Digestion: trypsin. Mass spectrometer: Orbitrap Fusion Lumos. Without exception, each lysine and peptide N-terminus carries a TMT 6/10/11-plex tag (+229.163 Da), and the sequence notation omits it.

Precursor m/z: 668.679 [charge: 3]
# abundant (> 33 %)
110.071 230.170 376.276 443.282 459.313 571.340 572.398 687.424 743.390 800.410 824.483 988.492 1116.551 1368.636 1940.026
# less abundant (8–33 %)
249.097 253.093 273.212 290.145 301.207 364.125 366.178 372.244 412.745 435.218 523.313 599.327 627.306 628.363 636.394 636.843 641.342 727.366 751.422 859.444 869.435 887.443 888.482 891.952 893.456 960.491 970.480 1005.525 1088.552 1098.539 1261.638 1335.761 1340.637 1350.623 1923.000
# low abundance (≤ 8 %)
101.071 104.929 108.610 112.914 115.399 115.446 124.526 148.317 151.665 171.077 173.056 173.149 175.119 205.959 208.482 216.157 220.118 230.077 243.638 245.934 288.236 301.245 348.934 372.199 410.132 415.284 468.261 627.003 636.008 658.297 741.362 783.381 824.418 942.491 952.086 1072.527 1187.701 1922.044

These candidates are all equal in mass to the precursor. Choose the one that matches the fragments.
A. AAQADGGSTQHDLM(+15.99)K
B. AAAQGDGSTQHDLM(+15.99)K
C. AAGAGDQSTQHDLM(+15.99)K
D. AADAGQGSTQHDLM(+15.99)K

The answer is B.

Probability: 99%
Annotation: 101.071: imm(Q); 110.071: imm(H); 173.056: internal GD; 230.077: internal GDG; 230.170: cleaved tag; 253.093: internal HD; 273.212: a1; 301.207: b1; 366.178: internal HDL; 372.244: b2; 376.276: y1; 415.284: a3; 443.282: b3; 459.313: y2-CH4SO; 523.313: y2; 571.340: b4; 572.398: y3-CH4SO; 627.306: b11++; 628.363: b5; 636.394: y3; 687.424: y4-CH4SO; 741.362: b13++; 743.390: b6; 751.422: y4; 783.381: b7-NH3; 800.410: b7; 824.483: y5-CH4SO; 859.444: a8; 869.435: b8-H2O; 887.443: b8; 888.482: y5; 960.491: a9; 970.480: b9-H2O; 988.492: b9; 1088.552: a10; 1098.539: b10-H2O; 1116.551: b10; 1261.638: y9; 1340.637: a12; 1350.623: b12-H2O; 1368.636: b12